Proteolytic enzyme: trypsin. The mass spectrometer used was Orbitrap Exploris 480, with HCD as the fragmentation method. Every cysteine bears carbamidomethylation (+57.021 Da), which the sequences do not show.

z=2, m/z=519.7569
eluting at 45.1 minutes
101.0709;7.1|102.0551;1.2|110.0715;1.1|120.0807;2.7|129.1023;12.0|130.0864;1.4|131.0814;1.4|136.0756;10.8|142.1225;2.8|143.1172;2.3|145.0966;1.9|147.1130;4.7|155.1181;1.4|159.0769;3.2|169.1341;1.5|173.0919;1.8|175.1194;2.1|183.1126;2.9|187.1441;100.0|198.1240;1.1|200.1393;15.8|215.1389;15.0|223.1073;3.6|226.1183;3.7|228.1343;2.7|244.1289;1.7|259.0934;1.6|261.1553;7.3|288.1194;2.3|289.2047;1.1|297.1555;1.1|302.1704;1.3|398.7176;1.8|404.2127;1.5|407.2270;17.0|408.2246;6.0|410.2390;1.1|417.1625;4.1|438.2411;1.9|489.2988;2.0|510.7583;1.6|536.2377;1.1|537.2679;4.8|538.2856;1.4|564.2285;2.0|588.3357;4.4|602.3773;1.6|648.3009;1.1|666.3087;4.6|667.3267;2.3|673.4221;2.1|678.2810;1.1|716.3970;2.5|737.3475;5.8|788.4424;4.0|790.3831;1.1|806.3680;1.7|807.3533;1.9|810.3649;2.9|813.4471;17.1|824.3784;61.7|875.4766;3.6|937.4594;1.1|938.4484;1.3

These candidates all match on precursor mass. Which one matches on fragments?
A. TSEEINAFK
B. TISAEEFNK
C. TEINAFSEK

B, namely TISAEEFNK. A count of matched b and y ions gives 2 for A, 10 for B and 2 for C.

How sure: 0.99
Peak identities:
- y1+ +K, 147.1130
- y2+ +N, 261.1553
- y3+ +F, 408.2246
- y4+ +E, 537.2679
- y5+ +E, 666.3087
- y6+ +A, 737.3475
- y7+ +S, 824.3784
- y8+ +I, 937.4594
- b2+ +TI, 215.1389
- b3+ +S, 302.1704
- y1-H2O+, 129.1023
- y1-NH3+, 130.0864
- y2-NH3+, 244.1289
- y5-H2O+, 648.3009
- y7-H2O+, 806.3680
- y7-NH3+, 807.3533
- a2+, 187.1441
- parent-H2O++, 510.7583
- internal SA-CO, 131.0814
- internal SA, 159.0769
- internal EE, 259.0934
- internal SAE, 288.1194
- internal SAEE, 417.1625
- imm(E), 102.0551
- imm(F), 120.0807